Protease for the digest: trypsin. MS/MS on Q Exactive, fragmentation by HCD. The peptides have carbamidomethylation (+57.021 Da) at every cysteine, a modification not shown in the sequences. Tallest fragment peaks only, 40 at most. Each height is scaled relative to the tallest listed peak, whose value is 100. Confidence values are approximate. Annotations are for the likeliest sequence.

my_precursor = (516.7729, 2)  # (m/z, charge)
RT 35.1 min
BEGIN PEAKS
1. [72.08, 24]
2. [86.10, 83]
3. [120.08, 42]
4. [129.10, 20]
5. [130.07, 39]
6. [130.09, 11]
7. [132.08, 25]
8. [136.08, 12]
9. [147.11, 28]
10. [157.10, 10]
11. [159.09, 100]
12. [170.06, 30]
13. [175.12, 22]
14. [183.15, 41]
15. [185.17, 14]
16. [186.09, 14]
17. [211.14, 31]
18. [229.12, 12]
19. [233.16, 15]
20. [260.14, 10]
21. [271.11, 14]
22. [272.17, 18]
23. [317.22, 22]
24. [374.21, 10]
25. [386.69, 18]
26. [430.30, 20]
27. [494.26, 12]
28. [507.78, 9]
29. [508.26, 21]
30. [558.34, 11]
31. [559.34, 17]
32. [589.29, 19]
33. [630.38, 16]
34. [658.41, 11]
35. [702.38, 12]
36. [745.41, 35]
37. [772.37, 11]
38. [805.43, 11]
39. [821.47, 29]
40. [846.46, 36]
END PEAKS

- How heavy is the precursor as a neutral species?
  The value is 1031.531 Da, the product of (m/z − 1.00728) and 2.

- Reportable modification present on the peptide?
  No, none to report.

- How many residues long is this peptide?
  Residue count: 9.

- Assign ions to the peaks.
  86.10 is immonium L/I | 129.10 is y1-H2O | 130.09 is y1-NH3 | 147.11 is y1 | 159.09 is immonium W | 260.14 is a2 | 317.22 is y3 | 430.30 is y4 | 508.26 is precursor-NH3^2 | 559.34 is y5 | 630.38 is y6 | 745.41 is y7 | 846.46 is y8

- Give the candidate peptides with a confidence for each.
  WTDAELGIK
ID confidence: 0.99
Also possible: none found

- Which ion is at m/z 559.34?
  The peak at m/z 559.34 is assigned to y5, which represents the last 5 residues (ELGIK), charge 1+.

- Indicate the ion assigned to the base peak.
  The m/z 159.09 peak is immonium W, meaning the immonium ion of tryptophan.

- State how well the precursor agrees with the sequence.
  The expected m/z is 516.7717, making the error +2.4 ppm.